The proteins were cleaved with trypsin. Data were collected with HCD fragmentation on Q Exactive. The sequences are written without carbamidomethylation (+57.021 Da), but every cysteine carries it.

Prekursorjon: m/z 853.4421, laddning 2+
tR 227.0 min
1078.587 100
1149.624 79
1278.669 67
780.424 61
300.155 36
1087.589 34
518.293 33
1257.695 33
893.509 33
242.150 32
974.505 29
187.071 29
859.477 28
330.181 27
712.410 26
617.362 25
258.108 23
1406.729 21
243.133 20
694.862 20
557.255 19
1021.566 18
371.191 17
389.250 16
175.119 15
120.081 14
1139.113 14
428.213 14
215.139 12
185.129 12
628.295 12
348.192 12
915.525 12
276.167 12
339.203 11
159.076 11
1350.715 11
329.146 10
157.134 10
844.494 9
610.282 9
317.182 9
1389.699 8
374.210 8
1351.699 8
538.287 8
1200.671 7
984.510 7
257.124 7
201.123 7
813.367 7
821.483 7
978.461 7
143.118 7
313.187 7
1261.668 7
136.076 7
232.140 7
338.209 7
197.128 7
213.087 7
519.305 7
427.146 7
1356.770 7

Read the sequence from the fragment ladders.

The precursor sits at m/z 853.4421 with charge 2+, so the neutral mass is 1704.870 Da.

y series, reading in from the C-terminus, initial value water plus a proton (19.018):
y1 175.119: +156.101 = R
y2 276.167: +101.048 = T
y3 389.250: +113.083 = L/I
y4 518.293: +129.043 = E
y5 617.362: +99.069 = V
y6 780.424: +163.062 = Y
y7 893.509: +113.085 = L/I
y8 1021.566: +128.057 = Q
y9 1078.587: +57.021 = G
y10 1149.624: +71.037 = A
y11 1278.669: +129.045 = E
y12 1406.729: +128.060 = Q
The gap from the last y ion to the whole peptide (MH+) is 299.15, which corresponds to maybe L/I + W; order not shown

b ions, from the N-terminus, starting at a proton (1.007):
b 187.071: +186.064 = maybe W, or A + D, or E + G; order not shown
b 300.155: +113.084 = L/I
b 428.213: +128.058 = Q
b 557.255: +129.042 = E
b 628.295: +71.040 = A
b 813.367: +185.072 = maybe A + N, or G + Q; order not shown

Together the steps give {186.064}LQEAGQLYVELTR, with each open stretch written as its mass. Leu and Ile weigh the same, so both are written L.

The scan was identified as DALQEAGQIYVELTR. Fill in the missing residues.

186.064: DA, 186.064 by calculation
Peptide mass: 1704.868 Da (calculated).

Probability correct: 99%
Explained peaks: Imm-Y (136.08); internal AL-CO (157.13); a2 (159.08); y1 (175.12); internal AL (185.13); b2 (187.07); internal LT-H2O (197.13); internal LT (215.14); internal LQ (242.15); internal EL (243.13); internal AGQ (257.12); internal QE (258.11); y2 (276.17); b3 (300.16); internal ALQ (313.19); internal QEA (329.15); internal LQE (371.19); y3 (389.25); b4 (428.21); y4 (518.29); b5 (557.26); b6-H2O (610.28); y5 (617.36); b6 (628.30); y12-H2O++ (694.86); y6 (780.42); b8 (813.37); y7 (893.51); y8 (1021.57); y9 (1078.59); y10 (1149.62); y11 (1278.67); y12-NH3 (1389.70); y12 (1406.73)